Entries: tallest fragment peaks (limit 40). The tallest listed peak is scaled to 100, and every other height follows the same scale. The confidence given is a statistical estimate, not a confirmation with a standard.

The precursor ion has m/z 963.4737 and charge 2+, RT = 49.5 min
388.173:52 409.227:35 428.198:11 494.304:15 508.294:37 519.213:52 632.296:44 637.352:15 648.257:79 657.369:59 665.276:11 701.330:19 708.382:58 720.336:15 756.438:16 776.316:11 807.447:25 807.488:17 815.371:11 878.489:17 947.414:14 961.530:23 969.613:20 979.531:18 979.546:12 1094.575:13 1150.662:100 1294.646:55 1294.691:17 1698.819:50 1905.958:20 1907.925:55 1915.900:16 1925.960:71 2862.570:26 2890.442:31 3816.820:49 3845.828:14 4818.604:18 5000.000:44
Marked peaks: b3 (388.173) | y3 (409.227) | y4 (508.294) | b4 (519.213) | b5 (632.296) | y5 (637.352) | b6-18 (701.330) | y6 (708.382) | y7 (807.447) | b7-18 (815.371) | y8 (878.489) | b8 (947.414) | y9-18 (961.530) | y9 (979.531) | y12 (1294.646) | y15 (1698.819) | precursor (1925.960)
Potential peptides:
#1 [Carbamidomethyl]-AVC[Carbamidomethyl]MISNNTAVAEVFSR - 40%
#2 other - 60%

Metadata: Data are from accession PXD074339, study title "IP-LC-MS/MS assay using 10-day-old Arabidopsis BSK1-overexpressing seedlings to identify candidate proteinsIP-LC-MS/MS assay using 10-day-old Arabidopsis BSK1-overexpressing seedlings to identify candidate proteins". Organism(s): Arabidopsis thaliana. Sample details: material: seedlings; time: 10 days; extract: anti-GFP immunoprecipitation. Protein cleavage by trypsin. Fragmentation was carried out by CID, with timsTOF Pro as the instrument.